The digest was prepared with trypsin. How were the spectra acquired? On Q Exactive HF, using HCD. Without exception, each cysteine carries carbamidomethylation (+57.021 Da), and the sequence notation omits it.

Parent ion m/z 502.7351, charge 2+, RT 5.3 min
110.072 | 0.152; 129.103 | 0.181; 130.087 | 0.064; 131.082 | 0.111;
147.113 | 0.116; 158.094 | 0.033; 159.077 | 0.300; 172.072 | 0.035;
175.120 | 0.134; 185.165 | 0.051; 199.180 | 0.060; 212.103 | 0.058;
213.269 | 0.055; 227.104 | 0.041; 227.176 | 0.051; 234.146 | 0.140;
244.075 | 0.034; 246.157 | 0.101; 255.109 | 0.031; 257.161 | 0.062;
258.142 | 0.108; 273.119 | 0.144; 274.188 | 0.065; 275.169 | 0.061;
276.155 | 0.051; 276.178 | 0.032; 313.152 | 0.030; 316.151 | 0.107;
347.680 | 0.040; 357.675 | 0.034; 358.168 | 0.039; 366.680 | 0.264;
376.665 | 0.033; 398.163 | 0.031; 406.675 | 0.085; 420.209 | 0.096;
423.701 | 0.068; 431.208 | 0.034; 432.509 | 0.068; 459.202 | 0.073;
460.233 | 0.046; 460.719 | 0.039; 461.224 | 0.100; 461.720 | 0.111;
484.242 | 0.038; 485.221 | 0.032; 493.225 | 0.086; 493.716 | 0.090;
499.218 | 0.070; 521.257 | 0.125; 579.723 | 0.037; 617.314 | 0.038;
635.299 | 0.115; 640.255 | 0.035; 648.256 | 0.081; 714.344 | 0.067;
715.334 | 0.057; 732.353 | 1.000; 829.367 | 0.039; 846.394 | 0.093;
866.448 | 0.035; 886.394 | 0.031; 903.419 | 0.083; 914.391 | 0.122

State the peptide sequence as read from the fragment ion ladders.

The precursor is at m/z 502.7351, its charge is 2+, and its neutral mass is 1003.456 Da.

Series: y; read from: C-terminus; start: water plus a proton (19.018):
y1 147.113: +128.095 = K
y2 234.146: +87.033 = S
y ion 420.209: +186.063 = maybe W, or A + D, or E + G; order not shown
y ion 521.257: +101.048 = T
y ion 635.299: +114.042 = N
y ion 732.353: +97.054 = P
y ion 846.394: +114.041 = N
y ion 903.419: +57.025 = G
MH+ exceeds the last y ion by 101.04, corresponding to T

b series, reading in from the N-terminus, initial value a proton (1.007):
b2 159.077: +158.070 = maybe A + S, or G + T; order not shown
b3 273.119: +114.042 = N

What the steps support is TGNPNT[gap 186.063]SK; they leave the rest open.

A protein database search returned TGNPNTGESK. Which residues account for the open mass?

186.063 = GE (calculated 186.064)
Peptide mass: 1003.457 Da (calculated).

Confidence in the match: 0.99
Fragment assignments:
129.103,y_1-H2O
130.087,y_1-NH3
131.082,a_2
147.113,y_1
159.077,b_2
172.072,GN internal
212.103,NP internal
234.146,y_2
255.109,b_3-H2O
273.119,b_3
313.152,PNT internal
357.675,y_7-H2O^2
358.168,y_7-NH3^2
366.680,y_7^2
420.209,y_4
423.701,y_8^2
499.218,PNTGE internal
521.257,y_5
635.299,y_6
714.344,y_7-H2O
732.353,y_7
829.367,y_8-NH3
846.394,y_8
886.394,y_9-NH3
903.419,y_9